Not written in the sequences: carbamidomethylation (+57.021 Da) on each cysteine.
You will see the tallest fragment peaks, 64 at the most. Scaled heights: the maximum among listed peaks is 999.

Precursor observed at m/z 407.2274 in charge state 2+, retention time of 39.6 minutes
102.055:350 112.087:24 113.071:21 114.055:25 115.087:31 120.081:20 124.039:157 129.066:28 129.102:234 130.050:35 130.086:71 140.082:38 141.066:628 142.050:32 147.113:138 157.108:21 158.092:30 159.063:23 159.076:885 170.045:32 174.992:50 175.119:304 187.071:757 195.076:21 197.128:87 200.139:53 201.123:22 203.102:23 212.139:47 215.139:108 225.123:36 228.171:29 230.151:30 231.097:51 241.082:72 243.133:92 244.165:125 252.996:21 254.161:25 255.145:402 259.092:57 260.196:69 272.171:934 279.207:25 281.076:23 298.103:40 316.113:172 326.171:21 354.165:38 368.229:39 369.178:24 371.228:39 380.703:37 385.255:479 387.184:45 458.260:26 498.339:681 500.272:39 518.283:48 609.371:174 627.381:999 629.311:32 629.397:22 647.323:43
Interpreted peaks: 175.119 (y1), 272.171 (y2), 385.255 (y3), 498.339 (y4), 627.381 (y5), 187.071 (b2), 316.113 (b3), 157.108 (y1-18), 158.092 (y1-17), 254.161 (y2-18), 255.145 (y2-17), 368.229 (y3-17), 609.371 (y5-18), 298.103 (b3-18), 159.076 (a2), 215.139 (int(EL-28)), 225.123 (int(EL-18)), 231.097 (int(EE-28)), 241.082 (int(EE-18)), 243.133 (int(EL)), 259.092 (int(EE)), 102.055 (Imm-E), 112.087 (Imm-R-17)
Sequence: GEELLPR
Reliability: 65%
Next best: GEEIIPR [30%]
These differ only by I and L, which have the same mass.
Neutral mass: 812.440 Da

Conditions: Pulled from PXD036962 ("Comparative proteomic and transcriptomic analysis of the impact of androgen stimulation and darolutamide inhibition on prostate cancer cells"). Source organism: Homo sapiens. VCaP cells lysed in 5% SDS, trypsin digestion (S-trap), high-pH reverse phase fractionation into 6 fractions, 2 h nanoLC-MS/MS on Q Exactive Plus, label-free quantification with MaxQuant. Recorded for this sample: strain: VCaP; material: prostate cancer cell line. The enzyme used for digestion was trypsin. Instrument: Q Exactive Plus; fragmentation: HCD.